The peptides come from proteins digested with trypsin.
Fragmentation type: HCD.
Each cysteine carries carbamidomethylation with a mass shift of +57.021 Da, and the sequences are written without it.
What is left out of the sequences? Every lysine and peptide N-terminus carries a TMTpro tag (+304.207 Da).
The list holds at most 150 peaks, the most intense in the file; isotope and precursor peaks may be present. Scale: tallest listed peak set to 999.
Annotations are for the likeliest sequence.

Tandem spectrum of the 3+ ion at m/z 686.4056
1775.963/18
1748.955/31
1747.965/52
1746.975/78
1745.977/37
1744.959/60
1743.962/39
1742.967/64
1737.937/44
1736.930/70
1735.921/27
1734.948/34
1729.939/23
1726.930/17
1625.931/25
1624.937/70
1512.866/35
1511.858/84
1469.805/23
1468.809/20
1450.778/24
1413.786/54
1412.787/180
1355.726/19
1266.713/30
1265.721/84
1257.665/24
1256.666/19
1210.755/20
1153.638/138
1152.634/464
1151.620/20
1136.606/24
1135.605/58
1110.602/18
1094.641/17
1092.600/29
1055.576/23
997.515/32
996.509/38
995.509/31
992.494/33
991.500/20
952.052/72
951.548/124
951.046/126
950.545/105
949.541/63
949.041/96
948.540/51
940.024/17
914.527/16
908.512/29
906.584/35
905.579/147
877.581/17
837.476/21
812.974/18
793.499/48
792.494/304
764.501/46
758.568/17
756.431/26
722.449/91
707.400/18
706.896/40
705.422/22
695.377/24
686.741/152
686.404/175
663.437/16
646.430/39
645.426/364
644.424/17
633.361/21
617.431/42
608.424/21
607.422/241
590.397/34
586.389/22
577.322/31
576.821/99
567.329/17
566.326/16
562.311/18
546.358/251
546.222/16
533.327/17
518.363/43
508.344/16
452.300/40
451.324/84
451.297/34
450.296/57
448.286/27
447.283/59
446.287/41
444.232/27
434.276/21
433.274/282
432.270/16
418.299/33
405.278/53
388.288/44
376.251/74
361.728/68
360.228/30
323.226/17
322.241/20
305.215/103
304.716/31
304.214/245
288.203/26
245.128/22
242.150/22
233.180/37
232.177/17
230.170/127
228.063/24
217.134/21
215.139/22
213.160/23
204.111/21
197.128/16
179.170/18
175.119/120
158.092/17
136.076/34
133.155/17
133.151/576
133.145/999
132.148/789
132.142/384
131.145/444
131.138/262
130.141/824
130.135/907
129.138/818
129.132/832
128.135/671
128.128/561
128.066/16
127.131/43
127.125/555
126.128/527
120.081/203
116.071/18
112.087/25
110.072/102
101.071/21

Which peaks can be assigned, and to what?
y1+ +R = 175.119, y2+ +K = 607.422, y2++ = 304.214, y3+ +D = 722.449, y3++ = 361.728, y4+ +D = 837.476, y5+ +A = 908.512, y6+ +F = 1055.576, y7+ +P = 1152.634, y7++ = 576.821, y8+ +L = 1265.721, y8++ = 633.361, y9+ +F = 1412.787, y9++ = 706.896, y10+ +V = 1511.858, y10++ = 756.431, y11+ +L = 1624.937, y11++ = 812.974, b1+ +Q = 433.274, b2+ +L = 546.358, b3+ +V = 645.426, b4+ +F = 792.494, b5+ +L = 905.579, b10+ = 1450.778, y1-NH3+ = 158.092, y2-NH3+ = 590.397, y3-NH3+ = 705.422, y7-NH3+ = 1135.605, a1+ = 405.278, a2+ = 518.363, a3+ = 617.431, a4+ = 764.501, a5+ = 877.581, p+++ = 686.404, int LV = 213.160, int PF-CO = 217.134, int PF = 245.128, int LVF = 360.228, int PFADD = 546.222, imm(Q) = 101.071, imm(R-NH3) = 112.087, imm(F) = 120.081, tag ion = 305.215, tag reporter = 126.128, tag reporter = 127.125, tag reporter = 127.131, tag reporter = 128.128, tag reporter = 128.135, tag reporter = 129.132, tag reporter = 129.138, tag reporter = 130.135, tag reporter = 130.141, tag reporter = 131.138, tag reporter = 131.145, tag reporter = 132.142, tag reporter = 132.148, tag reporter = 133.145, tag reporter = 133.151, tag reporter = 133.155, y2++ isotope = 304.716, b1+ isotope = 434.276, y7++ isotope = 577.322, y2+ isotope = 608.424, b3+ isotope = 646.430, p+++ isotope = 686.741, y9++ isotope = 707.400, b4+ isotope = 793.499, b5+ isotope = 906.584, y7-NH3+ isotope = 1136.606, y7+ isotope = 1153.638, y8+ isotope = 1266.713, y9+ isotope = 1413.786, y10+ isotope = 1512.866, y11+ isotope = 1625.931

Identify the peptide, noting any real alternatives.
QLVFLPFADDKR
Probability: 99%

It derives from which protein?
X-ray repair cross-complementing protein 6 (XRCC6, P12956, Homo sapiens), residues 433 to 444.